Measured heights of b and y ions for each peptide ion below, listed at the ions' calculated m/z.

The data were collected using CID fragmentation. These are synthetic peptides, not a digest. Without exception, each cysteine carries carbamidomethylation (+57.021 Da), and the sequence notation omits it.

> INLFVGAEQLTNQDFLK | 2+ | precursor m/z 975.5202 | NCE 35
(341.218 7.0) (b3),
(407.265 9.0) (y3),
(488.287 7.0) (b4),
(489.766 2.0) (y8++),
(522.292 20.0) (y4),
(587.355 21.0) (b5),
(644.377 4.0) (b6),
(650.351 13.0) (y5),
(682.346 2.0) (y12++),
(715.414 11.0) (b7),
(731.880 4.0) (y13++),
(764.394 46.0) (y6),
(805.415 13.0) (y14++),
(844.456 13.0) (b8),
(861.957 19.0) (y15++),
(865.441 58.0) (y7),
(918.978 2.0) (y16++),
(1085.599 31.0) (b10),
(1106.584 29.0) (y9),
(1186.647 15.0) (b11),
(1235.627 29.0) (y10),
(1300.690 8.0) (b12),
(1306.664 19.0) (y11),
(1363.685 100.0) (y12),
(1428.748 15.0) (b13),
(1462.754 30.0) (y13),
(1543.775 9.0) (b14),
(1609.822 8.0) (y14),
(1690.844 7.0) (b15),
(1803.928 9.0) (b16)

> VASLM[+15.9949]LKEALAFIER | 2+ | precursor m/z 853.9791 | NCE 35
(417.246 12.5) (y3),
(564.314 31.2) (y4),
(631.348 6.2) (b6),
(635.351 43.8) (y5),
(668.868 12.5) (y11++),
(725.410 18.8) (y12++),
(748.435 31.2) (y6),
(759.443 12.5) (b7),
(768.926 25.0) (y13++),
(804.445 18.8) (y14++),
(819.472 56.2) (y7),
(888.486 12.5) (b8),
(948.515 100.0) (y8),
(959.523 12.5) (b9),
(1072.607 12.5) (b10),
(1076.610 68.8) (y9),
(1143.644 12.5) (b11),
(1189.694 43.8) (y10),
(1290.713 6.2) (b12),
(1336.729 12.5) (y11),
(1532.839 6.2) (b14)

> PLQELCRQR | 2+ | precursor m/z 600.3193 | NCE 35
(175.119 16.7) (y1),
(211.144 35.2) (b2),
(303.178 53.7) (y2),
(310.158 3.7) (y4++),
(339.203 70.4) (b3),
(366.700 48.1) (y5++),
(431.222 11.1) (y6++),
(449.234 5.6) (b7++),
(459.279 18.5) (y3),
(468.245 81.5) (b4),
(495.251 94.4) (y7++),
(513.263 20.4) (b8++),
(551.793 72.2) (y8++),
(581.329 29.6) (b5),
(619.309 18.5) (y4),
(732.393 74.1) (y5),
(741.360 11.1) (b6),
(861.436 13.0) (y6),
(897.461 72.2) (b7),
(989.495 14.8) (y7),
(1025.520 100.0) (b8)

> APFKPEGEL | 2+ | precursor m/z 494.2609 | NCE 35
(169.097 6.0) (b2),
(316.166 6.0) (b3),
(318.166 1.0) (y3),
(410.216 14.0) (y7++),
(428.714 34.0) (b8++),
(444.261 6.0) (b4),
(458.742 100.0) (y8++),
(544.261 14.0) (y5),
(670.356 6.0) (b6),
(672.356 13.0) (y6),
(727.377 4.0) (b7),
(819.425 34.0) (y7),
(856.420 29.0) (b8),
(916.477 2.0) (y8)

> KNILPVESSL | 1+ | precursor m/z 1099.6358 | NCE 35
(356.229 2.0) (b3),
(435.209 3.0) (y4),
(469.313 16.0) (b4),
(534.277 2.0) (y5),
(566.366 2.0) (b5),
(631.330 100.0) (y6),
(665.434 16.0) (b6),
(744.414 24.0) (y7),
(794.477 35.0) (b7),
(857.498 4.0) (y8),
(881.509 26.0) (b8),
(968.541 38.0) (b9),
(971.541 8.0) (y9)

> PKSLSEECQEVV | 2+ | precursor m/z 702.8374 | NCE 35
(217.155 2.0) (y2),
(226.155 6.0) (b2),
(313.187 2.0) (b3),
(346.197 2.0) (y3),
(426.271 7.0) (b4),
(474.256 2.0) (y4),
(513.303 9.0) (b5),
(530.242 7.0) (b9++),
(594.764 48.0) (b10++),
(634.286 6.0) (y5),
(642.346 15.0) (b6),
(644.298 100.0) (b11++),
(654.311 3.0) (y11++),
(763.329 3.0) (y6),
(771.388 13.0) (b7),
(892.372 1.0) (y7),
(931.419 6.0) (b8),
(979.404 3.0) (y8),
(1059.478 6.0) (b9),
(1179.520 3.0) (y10),
(1188.520 11.0) (b10),
(1287.589 1.0) (b11)

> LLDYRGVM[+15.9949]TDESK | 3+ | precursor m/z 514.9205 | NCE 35
(227.175 6.0) (b2),
(234.145 1.0) (y2),
(342.202 1.0) (b3),
(601.280 7.0) (y10++),
(655.308 2.0) (b11++),
(658.793 100.0) (y11++),
(715.335 13.0) (y12++),
(726.297 1.0) (y6)

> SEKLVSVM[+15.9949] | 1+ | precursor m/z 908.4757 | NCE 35
(265.122 1.0) (y2),
(345.177 4.0) (b3),
(352.154 3.0) (y3),
(451.222 8.0) (y4),
(458.261 21.0) (b4),
(557.329 83.0) (b5),
(564.306 7.0) (y5),
(644.361 29.0) (b6),
(692.401 18.0) (y6),
(743.430 100.0) (b7)

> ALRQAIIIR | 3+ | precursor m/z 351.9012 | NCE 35
(175.119 1.0) (y1),
(185.128 3.0) (b2),
(201.147 9.0) (y3++),
(235.148 1.0) (b4++),
(257.689 7.0) (y4++),
(270.666 14.0) (b5++),
(288.203 23.0) (y2),
(293.208 1.0) (y5++),
(327.208 50.0) (b6++),
(341.230 2.0) (b3),
(383.750 10.0) (b7++),
(401.287 100.0) (y3),
(435.288 18.0) (y7++),
(469.288 3.0) (b4),
(491.830 3.0) (y8++),
(514.371 9.0) (y4),
(540.325 18.0) (b5),
(653.409 10.0) (b6)